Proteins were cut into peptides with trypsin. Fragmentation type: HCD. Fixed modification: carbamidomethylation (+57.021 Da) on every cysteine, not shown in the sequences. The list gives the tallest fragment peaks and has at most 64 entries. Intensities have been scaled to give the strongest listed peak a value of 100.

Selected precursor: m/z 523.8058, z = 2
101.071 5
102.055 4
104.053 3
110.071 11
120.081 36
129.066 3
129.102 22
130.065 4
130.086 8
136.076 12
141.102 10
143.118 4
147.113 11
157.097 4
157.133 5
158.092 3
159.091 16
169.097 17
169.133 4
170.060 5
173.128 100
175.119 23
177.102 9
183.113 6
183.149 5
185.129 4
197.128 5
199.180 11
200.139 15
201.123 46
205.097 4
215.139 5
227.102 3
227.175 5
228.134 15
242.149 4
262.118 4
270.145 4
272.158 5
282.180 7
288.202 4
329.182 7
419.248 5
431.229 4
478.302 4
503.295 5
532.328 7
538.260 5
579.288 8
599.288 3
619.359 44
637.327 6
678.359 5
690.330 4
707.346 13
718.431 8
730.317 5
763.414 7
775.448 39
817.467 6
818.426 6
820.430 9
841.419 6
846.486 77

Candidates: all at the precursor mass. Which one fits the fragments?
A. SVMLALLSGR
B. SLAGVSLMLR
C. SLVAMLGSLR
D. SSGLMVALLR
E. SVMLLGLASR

SLAGVSLMLR, listed as B.

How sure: near certain, 99%
Fragment matches: y1+ 175.119, y2+ 288.202, y3+ 419.248, y4+ 532.328, y5+ 619.359, y6+ 718.431, y7+ 775.448, y8+ 846.486, b2+ 201.123, b3+ 272.158, b4+ 329.182, y1-NH3+ 158.092, b2-H2O+ 183.113, a2+ 173.128, AG-CO internal 101.071, AG internal 129.066, GV-CO internal 129.102, GV internal 157.097, LA-CO internal 157.133, LA internal 185.129, AGV internal 228.134, LAG internal 242.149, VSLM internal 431.229, Imm-M 104.053